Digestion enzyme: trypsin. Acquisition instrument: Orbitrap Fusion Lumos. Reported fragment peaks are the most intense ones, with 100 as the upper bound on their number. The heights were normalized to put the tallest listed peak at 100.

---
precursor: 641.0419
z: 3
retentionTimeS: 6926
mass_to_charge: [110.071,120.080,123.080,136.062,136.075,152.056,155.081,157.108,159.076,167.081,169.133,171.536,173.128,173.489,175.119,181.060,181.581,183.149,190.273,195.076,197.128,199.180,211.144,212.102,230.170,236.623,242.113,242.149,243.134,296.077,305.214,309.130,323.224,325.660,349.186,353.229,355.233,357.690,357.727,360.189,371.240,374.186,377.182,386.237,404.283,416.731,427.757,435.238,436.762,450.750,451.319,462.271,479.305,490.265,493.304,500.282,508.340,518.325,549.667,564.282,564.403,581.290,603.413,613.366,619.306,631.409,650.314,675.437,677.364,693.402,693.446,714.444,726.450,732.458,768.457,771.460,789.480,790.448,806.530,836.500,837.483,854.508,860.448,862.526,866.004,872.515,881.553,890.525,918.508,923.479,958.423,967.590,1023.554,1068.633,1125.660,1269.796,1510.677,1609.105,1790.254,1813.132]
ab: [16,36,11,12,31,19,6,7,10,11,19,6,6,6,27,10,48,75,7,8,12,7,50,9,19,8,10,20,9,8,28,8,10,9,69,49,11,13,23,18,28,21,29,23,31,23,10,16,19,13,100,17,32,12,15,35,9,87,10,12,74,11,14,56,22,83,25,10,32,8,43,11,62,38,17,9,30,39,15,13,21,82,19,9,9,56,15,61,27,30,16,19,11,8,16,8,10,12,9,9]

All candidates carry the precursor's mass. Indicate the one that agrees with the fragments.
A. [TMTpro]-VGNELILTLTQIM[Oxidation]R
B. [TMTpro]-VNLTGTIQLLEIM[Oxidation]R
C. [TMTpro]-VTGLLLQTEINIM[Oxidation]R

Chosen: B ([TMTpro]-VNLTGTIQLLEIM[Oxidation]R).

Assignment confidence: very high, 99%
Assignments: b_2 518.325; b_3 631.409; y_7-CH4SO 854.508; y_6-CH4SO 726.450; b_6 890.525; y_5-CH4SO 613.366; b_6-H2O 872.515; y_6 790.448; b_4 732.458; y_4-CH4SO 500.282; y_5 677.364; b_1 404.283; b_5 789.480; cleaved tag 305.214; y_3-CH4SO 371.240; y_1 175.119; y_7 918.508; y_8-CH4SO 967.590; y_3 435.238; y_10-CH4SO 1125.660; a_3 603.413; y_7-H2O 2+ 450.750; y_4 564.282; b_4-H2O 714.444; int(IQL) 355.233; a_6 862.526; b_5-H2O 771.460; y_9-CH4SO 1068.633; y_1-H2O 157.108